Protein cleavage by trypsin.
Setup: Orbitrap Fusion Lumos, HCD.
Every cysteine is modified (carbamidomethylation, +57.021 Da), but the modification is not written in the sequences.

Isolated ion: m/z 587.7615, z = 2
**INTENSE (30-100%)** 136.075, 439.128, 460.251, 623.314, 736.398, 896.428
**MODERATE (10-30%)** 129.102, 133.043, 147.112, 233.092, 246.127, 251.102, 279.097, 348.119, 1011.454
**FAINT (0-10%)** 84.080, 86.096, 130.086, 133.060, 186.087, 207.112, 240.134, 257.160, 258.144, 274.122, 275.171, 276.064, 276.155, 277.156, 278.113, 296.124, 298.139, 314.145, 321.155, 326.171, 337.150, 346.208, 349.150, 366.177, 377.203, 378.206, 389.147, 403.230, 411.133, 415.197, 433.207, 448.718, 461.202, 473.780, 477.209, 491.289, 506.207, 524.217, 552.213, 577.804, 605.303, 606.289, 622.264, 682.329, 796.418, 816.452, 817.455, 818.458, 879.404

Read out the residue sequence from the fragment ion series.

Neutral mass 1173.508 Da (precursor m/z 587.7615, 2+).

In the y series, reading runs from the C-terminus and begins at water plus a proton (19.018):
y1 147.112: +128.094 = K
y2 275.171: +128.059 = Q
y3 346.208: +71.037 = A
y4 403.230: +57.022 = G
y5 460.251: +57.021 = G
y6 623.314: +163.063 = Y
y7 736.398: +113.084 = L/I
y8 896.428: +160.030 = C(+57.02)
y9 1011.454: +115.026 = D
Remaining mass between the last y ion and MH+: 163.06 = Y

b series, read from the N-terminus, beginning at a proton (1.007):
b2 279.097: +278.090 = a gap, perhaps D + Y, or F + M, or M + M(+15.99)
b3 439.128: +160.031 = C(+57.02)
b4 552.213: +113.085 = L/I

YDCIYGGAQK, calculated mass 1173.512 Da, is the peptide that was matched. The ladders do not distinguish L from I.

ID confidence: secure
Fragment ions:
147.11	y1
275.17	y2
346.21	y3
403.23	y4
460.25	y5
623.31	y6
736.40	y7
896.43	y8
448.72	y8^2
1011.45	y9
279.10	b2
439.13	b3
552.21	b4
129.10	y1-H2O
130.09	y1-NH3
257.16	y2-H2O
258.14	y2-NH3
606.29	y6-NH3
879.40	y8-NH3
251.10	a2
411.13	a3
524.22	a4
186.09	int(GGA)
246.13	int(CI-CO)
274.12	int(CI)
276.06	int(DC)
277.16	int(IY)
278.11	int(YGG)
314.15	int(GGAQ)
349.15	int(YGGA)
389.15	int(DCI)
84.08	immonium K-NH3
86.10	immonium L/I
133.04	immonium C(cam)
136.08	immonium Y